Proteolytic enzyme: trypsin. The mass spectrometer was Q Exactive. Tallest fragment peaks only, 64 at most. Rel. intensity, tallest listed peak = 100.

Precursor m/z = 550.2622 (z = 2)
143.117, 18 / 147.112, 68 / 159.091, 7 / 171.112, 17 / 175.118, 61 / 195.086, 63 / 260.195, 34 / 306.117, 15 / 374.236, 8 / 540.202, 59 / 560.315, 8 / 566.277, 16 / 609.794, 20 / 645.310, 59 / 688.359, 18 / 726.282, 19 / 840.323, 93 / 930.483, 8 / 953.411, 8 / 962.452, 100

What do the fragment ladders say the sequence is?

A neutral mass of 1098.510 Da follows from the precursor at m/z 550.2622 with charge 2+.

y ladder, read from the C-terminal end, beginning with water plus a proton (19.018):
y1 147.112: +128.094 = K
y2 260.195: +113.083 = L/I
y3 374.236: +114.041 = N
y4 560.315: +186.079 = W
y? 962.452: +402.137 = a gap, not read here
Delta (MH+ - last y): 137.07 = H

b ions: N-terminus first, starting mass one proton (1.007):
b2 195.086: +194.079 = maybe G + H; order not shown
b? 540.202: +345.116 = a gap, not read here
b? 726.282: +186.080 = W
b? 840.323: +114.041 = N
b? 953.411: +113.088 = L/I
Step from the last b ion to MH+ less water: 128.10 = K

Between the cleavages of b 195.086 and y 962.452, by the precursor mass: 57.01 = G

Partial sequence: HG{345.116}WNLK. Leu and Ile weigh the same, so both are written L.

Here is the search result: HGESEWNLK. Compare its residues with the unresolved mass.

345.116 = ESE (calculated 345.117)
Calculated mass 1098.509 Da; observed 1098.510 Da.

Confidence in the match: 99%
Peak assignments: y1 = 147.112; imm(W) = 159.091; b2 = 195.086; y2 = 260.195; b3-H2O = 306.117; y3 = 374.236; b5 = 540.202; y4 = 560.315; b6 = 726.282; b7 = 840.323; b8 = 953.411; y8 = 962.452